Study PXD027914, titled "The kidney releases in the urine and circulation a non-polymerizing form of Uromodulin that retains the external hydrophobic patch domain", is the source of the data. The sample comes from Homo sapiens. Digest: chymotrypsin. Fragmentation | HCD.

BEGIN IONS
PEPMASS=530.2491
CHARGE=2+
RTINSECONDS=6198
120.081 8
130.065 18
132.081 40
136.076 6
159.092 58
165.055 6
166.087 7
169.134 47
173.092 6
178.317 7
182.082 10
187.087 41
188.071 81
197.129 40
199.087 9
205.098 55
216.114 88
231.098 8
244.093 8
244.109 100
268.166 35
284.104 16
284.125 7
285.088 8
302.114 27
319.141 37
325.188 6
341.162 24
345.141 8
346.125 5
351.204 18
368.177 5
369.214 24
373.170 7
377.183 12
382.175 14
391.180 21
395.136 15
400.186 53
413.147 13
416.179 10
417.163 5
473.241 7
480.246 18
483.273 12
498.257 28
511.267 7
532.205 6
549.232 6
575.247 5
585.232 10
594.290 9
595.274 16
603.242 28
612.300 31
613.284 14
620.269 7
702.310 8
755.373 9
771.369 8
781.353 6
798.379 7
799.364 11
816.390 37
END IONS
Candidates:
1. GWPVATENW (99%)
Formula: C50H66N12O14
Theoretical neutral mass: 1058.4821 Da
Cleavages seen: 6 of 8
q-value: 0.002
Protein match: Neprilysin (MME, P08473)
Neutral mass: 1058.484 Da
Stretches of unproven order: G1-W2, T6-E7
Assigned peaks:
ion	m/z
y1	205.098
y2	319.141
y4	549.232
y5	620.269
y7	816.390
b2	244.109
b3	341.162
b5	511.267
y1-H2O	187.087
y2-NH3	302.114
y4-NH3	532.205
y5-NH3	603.242
y6-NH3	702.310
y7-H2O	798.379
y7-NH3	799.364
a2	216.114
a5	483.273
int. PVA	268.166
int. TEN	345.141
int. PVAT	369.214
int. ATEN	416.179
int. PVATE	498.257
int. PVATEN	612.300
immonium W	159.092